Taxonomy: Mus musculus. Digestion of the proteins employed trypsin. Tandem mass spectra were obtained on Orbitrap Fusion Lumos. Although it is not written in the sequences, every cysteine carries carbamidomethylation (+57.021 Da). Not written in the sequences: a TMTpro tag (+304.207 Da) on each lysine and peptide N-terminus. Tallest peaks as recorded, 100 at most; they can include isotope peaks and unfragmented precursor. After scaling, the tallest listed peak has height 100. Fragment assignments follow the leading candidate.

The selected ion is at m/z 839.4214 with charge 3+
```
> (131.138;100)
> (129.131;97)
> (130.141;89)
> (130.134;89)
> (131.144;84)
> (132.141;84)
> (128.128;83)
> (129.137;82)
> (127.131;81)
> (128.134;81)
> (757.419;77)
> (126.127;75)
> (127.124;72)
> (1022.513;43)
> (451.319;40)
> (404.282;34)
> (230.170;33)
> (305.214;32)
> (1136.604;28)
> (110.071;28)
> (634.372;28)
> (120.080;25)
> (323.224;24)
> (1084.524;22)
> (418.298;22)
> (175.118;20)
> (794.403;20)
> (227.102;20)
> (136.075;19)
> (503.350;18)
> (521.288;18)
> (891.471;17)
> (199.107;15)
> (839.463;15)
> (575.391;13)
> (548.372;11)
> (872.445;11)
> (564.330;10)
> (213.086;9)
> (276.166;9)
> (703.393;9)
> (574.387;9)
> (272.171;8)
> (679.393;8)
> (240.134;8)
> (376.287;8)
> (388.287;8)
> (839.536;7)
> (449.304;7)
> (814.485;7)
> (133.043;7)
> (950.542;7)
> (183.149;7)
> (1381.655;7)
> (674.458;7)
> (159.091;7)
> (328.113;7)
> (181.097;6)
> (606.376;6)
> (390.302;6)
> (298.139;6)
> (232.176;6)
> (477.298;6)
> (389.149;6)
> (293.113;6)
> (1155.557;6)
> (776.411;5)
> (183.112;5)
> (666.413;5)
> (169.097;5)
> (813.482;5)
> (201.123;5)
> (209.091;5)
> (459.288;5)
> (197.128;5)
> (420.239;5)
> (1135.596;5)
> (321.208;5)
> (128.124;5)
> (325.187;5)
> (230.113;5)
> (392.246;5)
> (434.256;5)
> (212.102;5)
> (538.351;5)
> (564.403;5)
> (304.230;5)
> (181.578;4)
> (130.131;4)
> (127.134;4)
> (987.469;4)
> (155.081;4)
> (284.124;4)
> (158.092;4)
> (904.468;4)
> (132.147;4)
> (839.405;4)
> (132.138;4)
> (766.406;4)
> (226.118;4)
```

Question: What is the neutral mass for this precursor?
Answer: Taking the proton mass 1.00728 off the m/z and then multiplying by 3 gives 2515.242 Da.

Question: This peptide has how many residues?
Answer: 20 residues in total.

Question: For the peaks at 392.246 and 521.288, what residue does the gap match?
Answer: The two peaks differ by 129.042; this matches glutamate (E), residue mass 129.043.

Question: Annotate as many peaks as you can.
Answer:
175.118 y1
276.166 y2
757.419 y7
872.445 y8
987.469 y9
1084.524 y10
1155.557 y11
1381.655 y13
392.246 b1
521.288 b2
634.372 b3
794.403 b4
1022.513 b6
1135.596 b7
158.092 y1-NH3
606.376 a3
766.406 a4
240.134 int. PAA
284.124 int. APD
298.139 int. PEA
328.113 int. PDD
389.149 int. CLD
133.043 immonium C(cam)
305.214 cleaved tag
126.127 reporter
127.124 reporter
127.131 reporter
127.134 reporter
128.124 reporter
128.128 reporter
128.134 reporter
129.131 reporter
129.137 reporter
130.131 reporter
130.134 reporter
130.141 reporter
131.138 reporter
131.144 reporter
132.138 reporter
132.141 reporter
132.147 reporter

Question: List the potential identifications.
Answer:
1) SELCLDLPEAPDDPAALETR: 99%